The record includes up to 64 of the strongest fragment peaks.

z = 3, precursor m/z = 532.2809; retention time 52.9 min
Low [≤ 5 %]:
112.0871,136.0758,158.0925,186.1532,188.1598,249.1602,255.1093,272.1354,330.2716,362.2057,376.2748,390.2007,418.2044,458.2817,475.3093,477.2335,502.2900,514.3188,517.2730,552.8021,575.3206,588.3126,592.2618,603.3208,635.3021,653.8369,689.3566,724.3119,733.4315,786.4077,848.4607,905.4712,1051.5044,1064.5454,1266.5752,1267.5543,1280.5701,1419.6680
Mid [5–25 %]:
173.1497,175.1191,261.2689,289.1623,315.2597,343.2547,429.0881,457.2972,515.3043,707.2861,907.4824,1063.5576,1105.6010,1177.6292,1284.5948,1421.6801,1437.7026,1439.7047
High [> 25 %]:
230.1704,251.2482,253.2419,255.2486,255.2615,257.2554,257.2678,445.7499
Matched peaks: 175.1191: y1, 289.1623: y2, 418.2044: y3, 502.2900: y6²⁺, 603.3208: y8²⁺, 390.2007: b1, 477.2335: b2, 592.2618: b3, 707.2861: b4, 1064.5454: b5, 1177.6292: b6, 653.8369: b7²⁺, 158.0925: y1-NH3, 272.1354: y2-NH3, 362.2057: a1, 112.0871: immonium R-NH3, 230.1704: intact tag
Peptide: [TMT6plex]-C[Carbamidomethyl]SDDK[TMT6plex]LENR
ID confidence: high
Also possible: -
PTMs: a TMT 6/10/11-plex tag on the N-terminus, carbamidomethylation on C1 and a TMT 6/10/11-plex tag on K5
Mass error: +1.4 ppm
Intensity explained: 18%
Bonds covered: 8 of 8
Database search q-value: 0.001
Measured neutral mass: 1593.821 Da
Stretches of unproven order: none

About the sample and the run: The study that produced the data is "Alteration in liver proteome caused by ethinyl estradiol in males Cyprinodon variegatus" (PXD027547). Organism: Cyprinodon variegatus. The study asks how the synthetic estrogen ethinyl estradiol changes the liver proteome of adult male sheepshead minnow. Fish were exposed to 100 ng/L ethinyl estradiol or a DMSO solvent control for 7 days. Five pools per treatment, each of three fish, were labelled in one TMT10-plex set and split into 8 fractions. Experimental condition: run type: fraction series; material: liver; sex: male; TMT mix: 5 ethinyl estradiol 100 ng/L pools and 5 solvent control (DMSO) pools; time: 7 days exposure. Enzymatic digestion was performed using trypsin. MS instrument: LTQ Orbitrap Elite.